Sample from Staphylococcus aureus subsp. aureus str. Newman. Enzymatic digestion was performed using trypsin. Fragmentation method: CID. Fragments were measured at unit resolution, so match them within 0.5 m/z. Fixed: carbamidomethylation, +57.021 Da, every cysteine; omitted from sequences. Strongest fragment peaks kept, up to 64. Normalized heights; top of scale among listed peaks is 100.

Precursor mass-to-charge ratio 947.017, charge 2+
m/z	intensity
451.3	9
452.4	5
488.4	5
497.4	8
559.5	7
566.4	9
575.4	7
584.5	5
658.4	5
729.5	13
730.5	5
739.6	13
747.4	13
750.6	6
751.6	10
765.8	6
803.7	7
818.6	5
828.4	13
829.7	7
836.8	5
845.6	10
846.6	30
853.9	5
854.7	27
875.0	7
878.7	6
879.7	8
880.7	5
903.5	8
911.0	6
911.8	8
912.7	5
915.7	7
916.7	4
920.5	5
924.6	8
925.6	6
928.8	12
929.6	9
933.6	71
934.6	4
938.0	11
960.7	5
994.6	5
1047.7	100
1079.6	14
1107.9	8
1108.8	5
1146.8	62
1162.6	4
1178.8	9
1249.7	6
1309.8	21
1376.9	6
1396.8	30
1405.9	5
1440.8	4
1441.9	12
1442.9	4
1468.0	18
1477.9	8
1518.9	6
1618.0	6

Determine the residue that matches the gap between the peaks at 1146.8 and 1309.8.
The observed gap, 163.0, agrees with the residue mass of tyrosine (Y), 163.1.

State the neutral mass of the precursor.
The value is 1892.019 Da, the product of (m/z − 1.00728) and 2.

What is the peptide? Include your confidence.
IAQIASYVNPNYALVTR
ID confidence: 0.99

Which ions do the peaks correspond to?
y4 at 488.4; b5 at 497.4; y5 at 559.5; b6-H2O at 566.4; b6 at 584.5; b7-H2O at 729.5; b7 at 747.4; b8-H2O at 828.4; b8 at 846.6; y8-H2O at 915.7; y8 at 933.6; y8+i at 934.6; p-H2O^2 at 938.0; b9 at 960.7; y9 at 1047.7; y10 at 1146.8; y11 at 1309.8; y12 at 1396.8; b13 at 1405.9; y13 at 1468.0; b14 at 1518.9; b15 at 1618.0